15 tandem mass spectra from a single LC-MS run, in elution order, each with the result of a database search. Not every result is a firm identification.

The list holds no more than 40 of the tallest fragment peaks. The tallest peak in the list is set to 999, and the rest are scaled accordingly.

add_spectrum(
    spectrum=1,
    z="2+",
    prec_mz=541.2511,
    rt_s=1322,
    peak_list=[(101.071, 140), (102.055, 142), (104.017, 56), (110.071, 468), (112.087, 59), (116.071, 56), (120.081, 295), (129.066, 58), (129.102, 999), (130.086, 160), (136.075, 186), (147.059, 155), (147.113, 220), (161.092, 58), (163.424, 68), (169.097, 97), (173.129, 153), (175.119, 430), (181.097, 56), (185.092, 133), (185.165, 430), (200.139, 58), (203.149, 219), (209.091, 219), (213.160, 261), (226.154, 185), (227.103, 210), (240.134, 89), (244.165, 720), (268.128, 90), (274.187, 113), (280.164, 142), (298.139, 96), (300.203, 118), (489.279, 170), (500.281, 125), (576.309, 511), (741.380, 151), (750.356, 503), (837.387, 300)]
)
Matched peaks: y1 +R (175.119) | y2 +V (274.187) | y4 +SQ (489.279) | y5 +S (576.309) | y6 +C[+71.0371] (750.356) | y7 +S (837.387) | b2-H2O (227.103) | a1 (116.071) | imm. Q (101.071) | imm. R-NH3 (112.087)
Best candidate: [+42.0106]-TTSC[+71.0371]SSQVR
Chance of being right: 0.90

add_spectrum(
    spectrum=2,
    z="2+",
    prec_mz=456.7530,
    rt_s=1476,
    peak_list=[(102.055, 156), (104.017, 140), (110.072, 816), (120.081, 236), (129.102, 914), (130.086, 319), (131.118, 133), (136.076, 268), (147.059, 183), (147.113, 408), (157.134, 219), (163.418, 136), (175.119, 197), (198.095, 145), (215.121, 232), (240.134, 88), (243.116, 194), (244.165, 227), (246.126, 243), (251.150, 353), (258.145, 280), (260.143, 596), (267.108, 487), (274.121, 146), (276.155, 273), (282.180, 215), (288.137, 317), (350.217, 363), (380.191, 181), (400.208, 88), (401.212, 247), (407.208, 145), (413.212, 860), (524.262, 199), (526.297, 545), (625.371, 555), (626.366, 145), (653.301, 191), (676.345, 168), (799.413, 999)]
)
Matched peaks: y1 +K (147.113) | y2 +E (276.155) | y3 +H (413.212) | y4 +L (526.297) | y5 +V (625.371) | y6 +C[+71.0371] (799.413) | y6++ (400.208) | b2 +LC[+71.0371] (288.137) | y1-H2O (129.102) | y1-NH3 (130.086) | y2-H2O (258.145) | a2 (260.143) | internal-C[+71.0371]V-CO (246.126) | internal-LH (251.150) | internal-HE (267.108) | internal-C[+71.0371]V (274.121) | internal-VLH (350.217) | internal-LHE (380.191) | internal-C[+71.0371]VLH (524.262) | imm. E (102.055) | imm. H (110.072)
Best candidate: LC[+71.0371]VLHEK
Chance of being right: 0.90

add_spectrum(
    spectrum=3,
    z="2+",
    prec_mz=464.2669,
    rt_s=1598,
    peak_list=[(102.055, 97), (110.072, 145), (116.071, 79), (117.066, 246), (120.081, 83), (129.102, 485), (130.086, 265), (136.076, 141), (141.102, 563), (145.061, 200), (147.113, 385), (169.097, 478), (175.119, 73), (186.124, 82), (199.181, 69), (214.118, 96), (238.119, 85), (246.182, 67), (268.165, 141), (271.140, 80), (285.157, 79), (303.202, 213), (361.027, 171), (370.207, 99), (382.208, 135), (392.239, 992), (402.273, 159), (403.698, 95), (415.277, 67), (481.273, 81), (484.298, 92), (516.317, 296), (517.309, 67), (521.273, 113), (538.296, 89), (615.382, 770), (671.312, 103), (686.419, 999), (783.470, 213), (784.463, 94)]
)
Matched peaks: y1 +K (147.113) | y2 +V (246.182) | y3 +G (303.202) | y4 +V (402.273) | y5 +N (516.317) | y6 +V (615.382) | y7 +A (686.419) | y8 +P (783.470) | y8++ (392.239) | b2 +GS (145.061) | y1-H2O (129.102) | y1-NH3 (130.086) | a2 (117.066) | a3 (214.118) | internal-PA-CO (141.102) | internal-PA (169.097) | internal-PAV (268.165) | internal-NVG (271.140) | internal-AVN (285.157) | internal-VNVG (370.207) | internal-PAVN (382.208) | internal-PAVNV (481.273) | internal-PAVNVG (538.296)
Best candidate: GSPAVNVGVK
Chance of being right: 0.99

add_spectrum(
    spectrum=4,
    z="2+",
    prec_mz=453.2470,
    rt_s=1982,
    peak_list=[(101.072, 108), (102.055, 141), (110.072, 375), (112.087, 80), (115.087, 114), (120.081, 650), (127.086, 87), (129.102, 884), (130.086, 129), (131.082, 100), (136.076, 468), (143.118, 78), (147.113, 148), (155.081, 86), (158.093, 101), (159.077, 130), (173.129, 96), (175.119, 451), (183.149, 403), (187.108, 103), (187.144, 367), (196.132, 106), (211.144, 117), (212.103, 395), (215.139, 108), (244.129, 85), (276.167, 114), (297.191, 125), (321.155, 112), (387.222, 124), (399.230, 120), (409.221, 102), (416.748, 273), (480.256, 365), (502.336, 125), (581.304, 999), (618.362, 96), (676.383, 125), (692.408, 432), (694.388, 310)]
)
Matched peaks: y1 +R (175.119) | y3 +AY (409.221) | y4 +A (480.256) | y5 +T (581.304) | y6 +L (694.388) | b3 +GGP (212.103) | y1-NH3 (158.093) | y2-NH3 (321.155) | y6-H2O (676.383) | y7-H2O++ (387.222) | internal-TAA (244.129) | imm. R-NH3 (112.087) | imm. Y (136.076)
Best candidate: GGPLTAAYR
Chance of being right: 0.99

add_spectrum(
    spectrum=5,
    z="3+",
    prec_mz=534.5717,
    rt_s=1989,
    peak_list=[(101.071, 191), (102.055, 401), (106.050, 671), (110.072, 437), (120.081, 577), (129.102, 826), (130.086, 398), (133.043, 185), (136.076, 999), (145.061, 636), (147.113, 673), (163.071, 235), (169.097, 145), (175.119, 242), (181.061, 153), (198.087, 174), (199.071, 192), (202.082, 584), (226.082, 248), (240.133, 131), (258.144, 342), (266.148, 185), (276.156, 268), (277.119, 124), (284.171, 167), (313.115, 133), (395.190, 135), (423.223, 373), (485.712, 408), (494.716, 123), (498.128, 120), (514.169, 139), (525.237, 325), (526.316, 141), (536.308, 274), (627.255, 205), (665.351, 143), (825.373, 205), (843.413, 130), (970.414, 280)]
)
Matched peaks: y1 +S (106.050) | y2 +G (163.071) | b8++ (494.716) | y2-H2O (145.061) | y3-H2O (202.082) | b8-H2O (970.414) | b8-H2O++ (485.712) | internal-PA (169.097) | internal-PPA (266.148) | internal-PPAE (395.190) | imm. E (102.055) | imm. H (110.072) | imm. F (120.081) | imm. Y (136.076)
Best candidate: YNTHHTFSPPAEGGS
Chance of being right: 0.60

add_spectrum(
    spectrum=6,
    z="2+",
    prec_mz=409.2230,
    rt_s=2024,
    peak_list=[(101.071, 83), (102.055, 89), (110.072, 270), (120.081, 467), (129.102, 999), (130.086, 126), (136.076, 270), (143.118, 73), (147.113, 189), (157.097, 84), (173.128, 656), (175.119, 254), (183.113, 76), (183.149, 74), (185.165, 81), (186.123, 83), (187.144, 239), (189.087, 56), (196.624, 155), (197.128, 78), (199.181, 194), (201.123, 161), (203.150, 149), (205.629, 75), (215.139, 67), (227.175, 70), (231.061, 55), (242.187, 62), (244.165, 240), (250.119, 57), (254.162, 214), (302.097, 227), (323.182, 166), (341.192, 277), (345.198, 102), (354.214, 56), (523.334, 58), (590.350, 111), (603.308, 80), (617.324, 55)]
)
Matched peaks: y1 +R (175.119) | y5 (603.308) | b2 +TL (215.139) | b2-H2O (197.128) | a2 (187.144) | imm. E (102.055)
Best candidate: TLEDAIR
Chance of being right: 0.50

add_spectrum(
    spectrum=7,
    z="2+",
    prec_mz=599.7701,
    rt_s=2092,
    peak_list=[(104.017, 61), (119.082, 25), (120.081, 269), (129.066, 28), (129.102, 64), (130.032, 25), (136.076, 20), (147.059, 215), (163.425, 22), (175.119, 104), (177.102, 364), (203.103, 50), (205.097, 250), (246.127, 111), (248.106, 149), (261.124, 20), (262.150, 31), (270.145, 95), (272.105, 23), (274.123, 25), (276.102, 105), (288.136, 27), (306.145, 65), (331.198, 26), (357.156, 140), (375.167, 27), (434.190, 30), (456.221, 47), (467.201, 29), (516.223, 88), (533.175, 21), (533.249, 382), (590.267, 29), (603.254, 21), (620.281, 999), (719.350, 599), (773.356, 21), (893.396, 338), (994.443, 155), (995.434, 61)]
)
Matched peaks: y1 +R (175.119) | y2 +S (262.150) | y4 +PC[+71.0371] (533.249) | y5 +S (620.281) | y6 +V (719.350) | y7 +C[+71.0371] (893.396) | y8 +T (994.443) | b2 +GF (205.097) | b3 +T (306.145) | y4-NH3 (516.223) | y5-NH3 (603.254) | b3-H2O (288.136) | a2 (177.102) | internal-C[+71.0371]V-CO (246.127) | internal-TC[+71.0371]-CO (248.106) | internal-PC[+71.0371] (272.105) | internal-C[+71.0371]V (274.123) | internal-TC[+71.0371] (276.102) | internal-TC[+71.0371]V-H2O (357.156) | internal-TC[+71.0371]V (375.167) | imm. F (120.081)
Best candidate: GFTC[+71.0371]VSPC[+71.0371]SR
Chance of being right: 0.90

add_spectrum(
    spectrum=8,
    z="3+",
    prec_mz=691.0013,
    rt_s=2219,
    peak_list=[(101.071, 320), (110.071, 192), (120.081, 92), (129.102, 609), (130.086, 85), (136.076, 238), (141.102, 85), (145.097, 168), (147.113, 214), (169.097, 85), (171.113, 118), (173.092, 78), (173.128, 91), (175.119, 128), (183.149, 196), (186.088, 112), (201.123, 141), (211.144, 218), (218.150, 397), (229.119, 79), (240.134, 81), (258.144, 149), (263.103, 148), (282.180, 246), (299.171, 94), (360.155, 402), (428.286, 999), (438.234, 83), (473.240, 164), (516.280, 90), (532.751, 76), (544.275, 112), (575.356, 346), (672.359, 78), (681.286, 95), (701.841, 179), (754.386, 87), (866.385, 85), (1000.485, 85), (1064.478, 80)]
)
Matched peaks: y1 +K (147.113) | y3 +YQ (438.234) | y8 (1064.478) | y8++ (532.751) | y11++ +PLQ (701.841) | b2 +LG (171.113) | b3 +Q (299.171) | y1-H2O (129.102) | y1-NH3 (130.086) | y2-NH3 (258.144) | y8-CH4SO (1000.485) | internal-APL (282.180) | imm. Q (101.071) | imm. H (110.071) | imm. Y (136.076)
Best candidate: LGQSDPAPLQHQM(+15.99)DVYQK
Chance of being right: 0.90

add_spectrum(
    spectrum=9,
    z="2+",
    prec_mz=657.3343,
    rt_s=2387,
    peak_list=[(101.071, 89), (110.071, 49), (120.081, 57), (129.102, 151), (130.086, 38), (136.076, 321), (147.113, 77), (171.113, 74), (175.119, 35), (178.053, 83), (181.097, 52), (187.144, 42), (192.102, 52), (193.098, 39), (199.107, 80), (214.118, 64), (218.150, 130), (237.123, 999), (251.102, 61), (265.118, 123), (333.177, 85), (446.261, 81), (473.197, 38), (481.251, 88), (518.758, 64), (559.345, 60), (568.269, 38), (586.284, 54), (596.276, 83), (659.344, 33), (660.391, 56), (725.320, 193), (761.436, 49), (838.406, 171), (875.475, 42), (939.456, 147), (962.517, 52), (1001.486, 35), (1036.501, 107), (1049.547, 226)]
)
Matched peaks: y1 +K (147.113) | y2 +A (218.150) | y3 +D (333.177) | y4 +L (446.261) | y5 +L (559.345) | y6 +T (660.391) | y7 +T (761.436) | y8 +N (875.475) | y9 +S (962.517) | y10 +S (1049.547) | b2 +TY (265.118) | y1-H2O (129.102) | y1-NH3 (130.086) | a2 (237.123) | internal-YS (251.102) | imm. Y (136.076)
Best candidate: TYSSNTTLLDAK
Chance of being right: 0.99

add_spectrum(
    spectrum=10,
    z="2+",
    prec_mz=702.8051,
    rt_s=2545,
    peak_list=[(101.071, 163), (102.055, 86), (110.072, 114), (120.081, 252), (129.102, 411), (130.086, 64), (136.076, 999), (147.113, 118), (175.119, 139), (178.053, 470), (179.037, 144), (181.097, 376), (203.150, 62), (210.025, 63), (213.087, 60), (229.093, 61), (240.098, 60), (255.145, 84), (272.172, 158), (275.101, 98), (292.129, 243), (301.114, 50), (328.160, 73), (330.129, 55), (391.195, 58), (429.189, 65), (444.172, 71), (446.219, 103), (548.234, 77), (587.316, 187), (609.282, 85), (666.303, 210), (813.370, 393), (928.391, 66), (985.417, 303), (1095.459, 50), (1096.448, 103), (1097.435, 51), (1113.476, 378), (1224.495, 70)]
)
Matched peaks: y1 +R (175.119) | y2 +P (272.172) | y3 +C[+71.0371] (446.219) | y4 +Y (609.282) | y5 +G (666.303) | y6 +F (813.370) | y7 +D (928.391) | y8 +G (985.417) | y9 +Q (1113.476) | b2 +YQ (292.129) | y2-NH3 (255.145) | y3-NH3 (429.189) | y9-H2O (1095.459) | y9-NH3 (1096.448) | y9-H2O++ (548.234) | b2-NH3 (275.101) | internal-QGD (301.114) | imm. Q (101.071) | imm. F (120.081) | imm. Y (136.076)
Best candidate: YQQGDFGYC[+71.0371]PR
Chance of being right: 0.90

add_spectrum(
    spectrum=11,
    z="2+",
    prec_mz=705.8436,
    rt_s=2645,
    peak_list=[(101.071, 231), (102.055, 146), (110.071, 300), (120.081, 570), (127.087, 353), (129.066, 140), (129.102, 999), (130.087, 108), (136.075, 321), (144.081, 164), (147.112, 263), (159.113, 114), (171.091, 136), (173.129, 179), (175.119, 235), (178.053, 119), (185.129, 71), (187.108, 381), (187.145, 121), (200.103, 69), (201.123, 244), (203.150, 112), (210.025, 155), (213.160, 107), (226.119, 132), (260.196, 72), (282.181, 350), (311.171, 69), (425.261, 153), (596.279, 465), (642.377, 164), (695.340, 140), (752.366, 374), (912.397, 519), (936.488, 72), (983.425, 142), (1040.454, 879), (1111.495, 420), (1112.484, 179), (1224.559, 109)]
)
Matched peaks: y1 +R (175.119) | y6 (596.279) | y7 +V (695.340) | y8 +G (752.366) | y12 (1111.495) | b2 +VS (187.108) | b3-H2O (282.181) | a2 (159.113) | imm. Y (136.075)
Best candidate: VSLGGAC[+71.0371]GVGGYGSR
Chance of being right: 0.90

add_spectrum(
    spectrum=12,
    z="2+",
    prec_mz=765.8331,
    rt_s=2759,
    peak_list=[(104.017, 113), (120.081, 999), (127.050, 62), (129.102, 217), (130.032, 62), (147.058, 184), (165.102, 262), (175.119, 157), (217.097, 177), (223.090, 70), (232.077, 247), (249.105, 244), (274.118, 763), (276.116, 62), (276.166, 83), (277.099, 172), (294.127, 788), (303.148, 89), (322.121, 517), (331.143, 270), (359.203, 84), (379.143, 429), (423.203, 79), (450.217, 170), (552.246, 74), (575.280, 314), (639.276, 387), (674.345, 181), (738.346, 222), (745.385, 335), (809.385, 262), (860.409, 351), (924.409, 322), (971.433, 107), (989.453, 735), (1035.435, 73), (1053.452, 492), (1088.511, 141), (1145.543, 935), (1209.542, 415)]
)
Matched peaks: y1 +R (175.119) | y2 +T (276.166) | y3 +M[+15.9949] (423.203) | y4 +E (552.246) | y5 +S (639.276) | y6 +V (738.346) | y7 +A (809.385) | y8 +D (924.409) | y9 +E (1053.452) | y11 +GV (1209.542) | b2 +FC[+71.0371] (322.121) | b3 +G (379.143) | y3-CH4SO (359.203) | y5-CH4SO (575.280) | y6-CH4SO (674.345) | y7-CH4SO (745.385) | y8-CH4SO (860.409) | y9-CH4SO (989.453) | y9-H2O (1035.435) | y11-CH4SO (1145.543) | a2 (294.127) | internal-C[+71.0371]G (232.077) | internal-C[+71.0371]GV (331.143) | imm. F (120.081)
Best candidate: FC[+71.0371]GVEDAVSEM[+15.9949]TR
Chance of being right: 0.90

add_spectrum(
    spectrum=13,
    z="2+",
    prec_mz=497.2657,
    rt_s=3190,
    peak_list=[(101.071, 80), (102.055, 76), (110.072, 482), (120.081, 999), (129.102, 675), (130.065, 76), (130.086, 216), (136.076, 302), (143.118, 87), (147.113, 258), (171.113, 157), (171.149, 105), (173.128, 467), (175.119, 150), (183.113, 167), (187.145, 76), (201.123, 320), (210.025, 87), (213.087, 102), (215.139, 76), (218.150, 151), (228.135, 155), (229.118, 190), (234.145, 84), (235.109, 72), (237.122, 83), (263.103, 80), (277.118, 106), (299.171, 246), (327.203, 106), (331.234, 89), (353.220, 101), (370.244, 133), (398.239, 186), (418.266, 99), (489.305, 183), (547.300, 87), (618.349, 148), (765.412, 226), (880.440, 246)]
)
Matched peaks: y1 +K (147.113) | y2 +A (218.150) | y3 +L (331.234) | y4 +S (418.266) | y5 +A (489.305) | y6 +E (618.349) | y7 +F (765.412) | y8 +D (880.440) | b2 +ID (229.118) | y1-H2O (129.102) | y1-NH3 (130.086) | a2 (201.123) | internal-DF-CO (235.109) | internal-DF (263.103) | internal-FE (277.118) | imm. E (102.055) | imm. F (120.081)
Best candidate: IDFEASLAK
Chance of being right: 0.99

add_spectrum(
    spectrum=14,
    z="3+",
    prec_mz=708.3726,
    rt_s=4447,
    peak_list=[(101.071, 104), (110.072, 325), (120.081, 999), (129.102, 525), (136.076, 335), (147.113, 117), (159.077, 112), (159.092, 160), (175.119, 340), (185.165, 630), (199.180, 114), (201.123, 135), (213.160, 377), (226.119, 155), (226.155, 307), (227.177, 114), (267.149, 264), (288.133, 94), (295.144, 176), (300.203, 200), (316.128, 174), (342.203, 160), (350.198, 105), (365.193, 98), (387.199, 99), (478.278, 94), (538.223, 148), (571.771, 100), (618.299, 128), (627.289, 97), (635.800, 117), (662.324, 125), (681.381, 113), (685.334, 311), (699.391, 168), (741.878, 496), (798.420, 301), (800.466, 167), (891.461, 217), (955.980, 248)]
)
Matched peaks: y1 +R (175.119) | y3 +PD (387.199) | y6 +VGR (699.391) | y6++ (350.198) | y10++ (571.771) | y11++ +Q (635.800) | y12++ +V (685.334) | y13++ +I (741.878) | y14++ +I (798.420) | y15++ +W (891.461) | y16++ +E (955.980) | b2 +LV (213.160) | b3 +E (342.203) | y6-H2O (681.381) | y11-NH3++ (627.289) | a2 (185.165) | internal-II-CO (199.180) | internal-II (227.177) | internal-EW-CO (288.133) | internal-EW (316.128) | imm. Q (101.071) | imm. W (159.092)
Best candidate: LVEWIIVQC[+71.0371]GPDVGRPDR
Chance of being right: 0.90

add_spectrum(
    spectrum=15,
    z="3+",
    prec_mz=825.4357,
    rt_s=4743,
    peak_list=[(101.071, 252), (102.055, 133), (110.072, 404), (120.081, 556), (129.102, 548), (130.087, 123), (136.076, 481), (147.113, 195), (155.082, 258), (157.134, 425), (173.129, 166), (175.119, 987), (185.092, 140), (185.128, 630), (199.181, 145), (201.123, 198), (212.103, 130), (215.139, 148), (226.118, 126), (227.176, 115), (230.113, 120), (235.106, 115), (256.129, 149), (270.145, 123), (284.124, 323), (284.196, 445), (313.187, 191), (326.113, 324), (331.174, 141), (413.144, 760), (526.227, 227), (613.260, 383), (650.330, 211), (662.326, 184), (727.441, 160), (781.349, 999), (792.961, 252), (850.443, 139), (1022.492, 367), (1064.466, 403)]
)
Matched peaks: y1 +R (175.119) | y5 (650.330) | y7 +TV (850.443) | y9 +GD (1022.492) | b2 +AI (185.128) | b3 +Q (313.187) | a2 (157.134) | internal-AAS-H2O (212.103) | internal-AAS (230.113) | internal-SPA (256.129) | imm. Q (101.071)
Best candidate: AIQLTQSPASLAASLGDTVSITC[+71.0371]R
Chance of being right: 0.90

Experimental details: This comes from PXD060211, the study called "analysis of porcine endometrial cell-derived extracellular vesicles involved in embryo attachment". Source species: Sus scrofa domesticus. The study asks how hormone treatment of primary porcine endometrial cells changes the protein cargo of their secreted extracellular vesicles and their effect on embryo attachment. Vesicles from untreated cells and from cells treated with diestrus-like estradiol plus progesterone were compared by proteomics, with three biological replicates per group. Conditions of this sample: strain: primary endometrial cells; material: extracellular vesicles from cell culture medium; medium: DMEM without fetal bovine serum. Protease: trypsin. The instrument was Q Exactive.